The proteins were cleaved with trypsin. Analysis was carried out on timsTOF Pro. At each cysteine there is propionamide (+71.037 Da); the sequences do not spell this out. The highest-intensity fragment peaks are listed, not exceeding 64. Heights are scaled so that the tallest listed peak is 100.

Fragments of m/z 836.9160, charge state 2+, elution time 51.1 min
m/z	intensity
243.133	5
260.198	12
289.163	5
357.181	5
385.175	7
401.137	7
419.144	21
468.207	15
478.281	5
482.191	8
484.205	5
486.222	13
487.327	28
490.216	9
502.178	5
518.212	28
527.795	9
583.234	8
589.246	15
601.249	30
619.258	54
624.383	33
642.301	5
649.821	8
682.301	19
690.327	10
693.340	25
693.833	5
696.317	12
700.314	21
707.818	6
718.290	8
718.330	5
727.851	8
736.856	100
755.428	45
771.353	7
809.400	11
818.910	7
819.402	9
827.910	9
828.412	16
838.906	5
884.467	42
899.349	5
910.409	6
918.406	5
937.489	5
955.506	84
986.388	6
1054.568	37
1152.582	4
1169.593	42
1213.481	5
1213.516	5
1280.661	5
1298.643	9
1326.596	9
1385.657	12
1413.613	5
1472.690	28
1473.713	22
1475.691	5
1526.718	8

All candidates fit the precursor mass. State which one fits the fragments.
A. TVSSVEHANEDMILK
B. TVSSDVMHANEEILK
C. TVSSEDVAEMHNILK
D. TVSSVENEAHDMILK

(C)
Matched fragment ions of the b and y series: 9 for A, 10 for B, 20 for C and 9 for D.

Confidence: near certain
Labelled peaks: 260.198 y_2+, 357.181 b_4-H2O+, 419.144 int(SSED), 478.281 int(HNIL), 486.222 b_5-H2O+, 487.327 y_4+, 527.795 y_9++, 601.249 b_6-H2O+, 619.258 b_6+, 624.383 y_5+, 649.821 y_11++, 690.327 a_7+, 693.340 y_12++, 700.314 b_7-H2O+, 718.330 b_7+, 727.851 y_13-H2O++, 736.856 y_13++, 755.428 y_6+, 771.353 b_8-H2O+, 827.910 precursor-H2O++, 828.412 precursor-NH3++, 884.467 y_7+, 918.406 b_9+, 937.489 y_8-H2O+, 955.506 y_8+, 1054.568 y_9+, 1152.582 y_10-NH3+, 1169.593 y_10+, 1298.643 y_11+, 1385.657 y_12+, 1413.613 b_13+, 1472.690 y_13+, 1526.718 b_14+